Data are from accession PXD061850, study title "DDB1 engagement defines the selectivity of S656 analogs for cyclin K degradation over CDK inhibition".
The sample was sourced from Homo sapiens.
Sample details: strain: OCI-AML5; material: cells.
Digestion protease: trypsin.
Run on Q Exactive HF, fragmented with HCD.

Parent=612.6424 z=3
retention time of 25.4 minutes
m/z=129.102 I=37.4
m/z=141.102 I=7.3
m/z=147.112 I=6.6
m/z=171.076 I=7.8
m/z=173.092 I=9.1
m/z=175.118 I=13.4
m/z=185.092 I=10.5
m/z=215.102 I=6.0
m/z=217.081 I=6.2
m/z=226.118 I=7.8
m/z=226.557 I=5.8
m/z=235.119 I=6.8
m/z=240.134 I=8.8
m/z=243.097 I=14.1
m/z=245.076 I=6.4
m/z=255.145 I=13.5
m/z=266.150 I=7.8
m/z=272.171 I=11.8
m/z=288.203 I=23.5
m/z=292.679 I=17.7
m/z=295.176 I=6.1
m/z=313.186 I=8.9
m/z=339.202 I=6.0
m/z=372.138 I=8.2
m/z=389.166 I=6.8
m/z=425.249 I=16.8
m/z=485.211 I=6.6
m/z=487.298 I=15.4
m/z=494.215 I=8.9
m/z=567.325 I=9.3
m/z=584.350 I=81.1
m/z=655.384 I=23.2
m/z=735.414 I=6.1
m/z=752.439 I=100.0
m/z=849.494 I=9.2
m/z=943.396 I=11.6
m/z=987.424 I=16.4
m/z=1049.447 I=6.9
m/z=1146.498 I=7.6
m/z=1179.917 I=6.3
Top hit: (+26)-TDEKVDESGPPAPSKPR
Confidence in the match: high, 90%
Modified residues: an acetaldehyde adduct on the N-terminus
Bond coverage: 9 of 16
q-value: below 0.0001
Protein: Sister chromatid cohesion protein PDS5 homolog A (PDS5A, Q29RF7)
Protein's organism: Homo sapiens
Precursor neutral mass: 1834.905 Da
Residues whose order the peaks leave open: T1-D2, K4-G9, S14-K15
Labelled peaks: y(1) at 175.118; int PS at 185.092; a(2) at 215.102; int ES at 217.081; b(2) at 243.097; int DE at 245.076; y(2)-NH3 at 255.145; int PPA at 266.150; y(2) at 272.171; y(5)++ at 292.679; int PSK-H2O at 295.176; int PSK at 313.186; b(3) at 372.138; y(8)++ at 425.249; b(9)-H2O++ at 485.211; y(4) at 487.298; b(9)++ at 494.215; y(5)-NH3 at 567.325; y(5) at 584.350; y(6) at 655.384; y(7)-NH3 at 735.414; y(7) at 752.439; y(8) at 849.494; b(9) at 987.424